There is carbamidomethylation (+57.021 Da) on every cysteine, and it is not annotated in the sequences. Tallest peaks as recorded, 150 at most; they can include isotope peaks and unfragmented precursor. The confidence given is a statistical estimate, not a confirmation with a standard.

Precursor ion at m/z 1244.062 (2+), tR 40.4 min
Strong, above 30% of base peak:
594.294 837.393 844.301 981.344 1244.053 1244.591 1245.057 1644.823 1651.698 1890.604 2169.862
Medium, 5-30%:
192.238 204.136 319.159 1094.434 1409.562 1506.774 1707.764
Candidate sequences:
1) CPSCEN[Ammonia-loss]LHLISDQLGWFQDGK (confidence 35%)
Observed mass: 2486.109 Da
Annotation: y2 204.136, y3 319.159, y5 594.294, y7 837.393, b7 844.301, b8 981.344, b9 1094.434, b12 1409.562, y13 1506.774, b15 1707.764

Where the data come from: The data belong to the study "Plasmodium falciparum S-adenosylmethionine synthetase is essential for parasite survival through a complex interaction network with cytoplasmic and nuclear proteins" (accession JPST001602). Experimental condition: organism: Plasmodium falciparum; strain: NF54; extract: streptavidin pull-down of biotinylated proteins; method: nanoLC-MS/MS Orbitrap Exploris 480 DDA positive mode. The digest was prepared with trypsin. Fragmented using HCD.